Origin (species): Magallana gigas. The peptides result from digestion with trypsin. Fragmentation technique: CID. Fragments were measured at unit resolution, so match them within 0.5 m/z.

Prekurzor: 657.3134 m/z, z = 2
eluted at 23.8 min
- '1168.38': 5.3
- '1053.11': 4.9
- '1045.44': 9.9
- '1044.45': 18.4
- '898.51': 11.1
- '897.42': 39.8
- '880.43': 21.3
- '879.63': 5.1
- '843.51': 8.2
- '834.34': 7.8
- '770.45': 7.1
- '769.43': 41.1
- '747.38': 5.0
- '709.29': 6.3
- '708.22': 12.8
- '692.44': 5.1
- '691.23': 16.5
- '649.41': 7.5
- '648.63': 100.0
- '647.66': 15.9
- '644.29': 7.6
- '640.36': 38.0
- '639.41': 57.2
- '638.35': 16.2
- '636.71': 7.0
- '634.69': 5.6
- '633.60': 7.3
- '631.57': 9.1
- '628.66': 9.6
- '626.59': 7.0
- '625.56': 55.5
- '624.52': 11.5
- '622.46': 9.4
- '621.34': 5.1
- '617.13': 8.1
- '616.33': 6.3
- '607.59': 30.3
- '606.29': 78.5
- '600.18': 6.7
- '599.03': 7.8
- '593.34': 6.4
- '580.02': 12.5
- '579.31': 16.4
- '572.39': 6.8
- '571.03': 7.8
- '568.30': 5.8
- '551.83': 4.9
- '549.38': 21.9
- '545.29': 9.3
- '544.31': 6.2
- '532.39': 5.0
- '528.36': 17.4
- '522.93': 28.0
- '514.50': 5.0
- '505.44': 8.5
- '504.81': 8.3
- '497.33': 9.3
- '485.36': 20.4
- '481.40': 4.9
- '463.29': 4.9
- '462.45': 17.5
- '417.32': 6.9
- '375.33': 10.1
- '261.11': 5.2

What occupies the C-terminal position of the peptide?
Lysine (K).

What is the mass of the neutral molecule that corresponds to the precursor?
Neutral mass: 1312.612 Da; formula: (m/z − 1.00728) × 2.

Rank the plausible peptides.
#1 VGLM[+15.9949]QYGSSNNK | secure

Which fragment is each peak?
648.63 (precursor-H2O^2), 606.29 (y6), 769.43 (y7), 897.42 (y8), 607.59 (y11^2), 522.93 (y9^2), 549.38 (y5), 880.43 (y8-NH3), 1044.45 (y9), 462.45 (y4), 528.36 (b5-NH3), 691.23 (b6-NH3), 579.31 (y10^2), 708.22 (b6), 898.51 (y8 13C), 375.33 (y3), 1045.44 (y9 13C), 545.29 (b5), 834.34 (b8-H2O), 770.45 (y7 13C), 417.32 (b4), 709.29 (b6 13C), 261.11 (y2), 747.38 (b7-H2O), 532.39 (y5-NH3), 463.29 (y4 13C)

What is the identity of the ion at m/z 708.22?
m/z 708.22 = b6; the first 6 residues (VGLMQY), charge 1+.